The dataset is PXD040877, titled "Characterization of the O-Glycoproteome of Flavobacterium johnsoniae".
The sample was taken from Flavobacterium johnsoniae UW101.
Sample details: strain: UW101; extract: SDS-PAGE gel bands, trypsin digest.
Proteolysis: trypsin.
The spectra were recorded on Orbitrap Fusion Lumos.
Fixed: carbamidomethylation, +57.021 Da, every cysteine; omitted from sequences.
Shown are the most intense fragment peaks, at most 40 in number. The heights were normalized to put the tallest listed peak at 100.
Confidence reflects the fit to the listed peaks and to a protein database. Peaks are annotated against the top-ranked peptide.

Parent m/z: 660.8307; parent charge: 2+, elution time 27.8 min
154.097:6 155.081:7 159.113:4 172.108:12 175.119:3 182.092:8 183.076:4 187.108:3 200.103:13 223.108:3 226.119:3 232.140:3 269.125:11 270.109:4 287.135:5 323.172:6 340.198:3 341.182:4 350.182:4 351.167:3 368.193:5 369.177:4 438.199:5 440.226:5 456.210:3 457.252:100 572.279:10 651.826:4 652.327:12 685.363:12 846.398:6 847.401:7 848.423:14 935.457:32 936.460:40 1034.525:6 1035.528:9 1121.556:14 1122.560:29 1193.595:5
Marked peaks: 159.113 [int. SV-CO] | 172.108 [a2+] | 175.119 [y1+] | 182.092 [b2-H2O+] | 183.076 [b2-NH3+] | 187.108 [int. SV] | 200.103 [b2+] | 226.119 [int. PQ] | 232.140 [y2+] | 269.125 [b3-H2O+] | 270.109 [b3-NH3+] | 287.135 [b3+] | 368.193 [b4-H2O+] | 369.177 [b4-NH3+] | 440.226 [y4-NH3+] | 456.210 [b5-NH3+] | 457.252 [y4+] | 572.279 [y5+] | 651.826 [prec-H2O++] | 685.363 [y6+] | 846.398 [b8-H2O+] | 848.423 [y7+] | 935.457 [y8+] | 1034.525 [y9+] | 1121.556 [y10+]
Leading candidate: QASVSYLDPQGR
Confidence: firm
Mods: none | Calculated monoisotopic mass: 1319.6470 Da | Mass error: -0.1 ppm | Explained intensity: 67% | Bond coverage: 9 of 11 | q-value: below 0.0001 | Protein match: YD repeat protein (Fjoh_0606, A5FMC0) | Location: 570-581 | Observed mass: 1319.647 Da | Order not shown by the fragments: Q1-A2, P9-Q10